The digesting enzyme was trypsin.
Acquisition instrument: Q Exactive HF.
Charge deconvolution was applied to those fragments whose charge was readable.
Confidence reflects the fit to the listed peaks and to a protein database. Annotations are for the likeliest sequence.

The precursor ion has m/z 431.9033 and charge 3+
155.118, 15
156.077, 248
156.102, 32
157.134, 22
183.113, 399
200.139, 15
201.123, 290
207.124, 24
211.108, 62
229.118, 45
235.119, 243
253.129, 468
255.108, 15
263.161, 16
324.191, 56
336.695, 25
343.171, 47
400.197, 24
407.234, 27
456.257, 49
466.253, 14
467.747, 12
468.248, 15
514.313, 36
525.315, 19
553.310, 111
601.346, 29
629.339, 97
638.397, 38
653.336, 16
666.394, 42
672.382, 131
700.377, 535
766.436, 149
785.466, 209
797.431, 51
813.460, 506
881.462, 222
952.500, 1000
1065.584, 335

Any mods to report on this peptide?
None to report.

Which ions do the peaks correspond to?
* 156.077 = y1 +H
* 253.129 = y2 +P
* 400.197 = y3 +F
* 766.436 = y6 +RPL
* 881.462 = y7 +D
* 952.500 = y8 +A
* 1065.584 = y9 +L
* 229.118 = b2 +EV
* 235.119 = y2-H2O
* 467.747 = y8-H2O^2
* 211.108 = b2-H2O
* 324.191 = b3-H2O
* 201.123 = a2
* 343.171 = int(ADR)
* 456.257 = int(LADR)
* 514.313 = int(RPLF)

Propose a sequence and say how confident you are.
EVLADRPLFPH - firm, 99%

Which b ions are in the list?
b2.

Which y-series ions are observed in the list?
y1, y2, y3, y6, y7, y8 and y9.

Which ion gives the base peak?
The peak at m/z 952.500 comes from y8, that is, the last 8 residues (ADRPLFPH), charge 1+.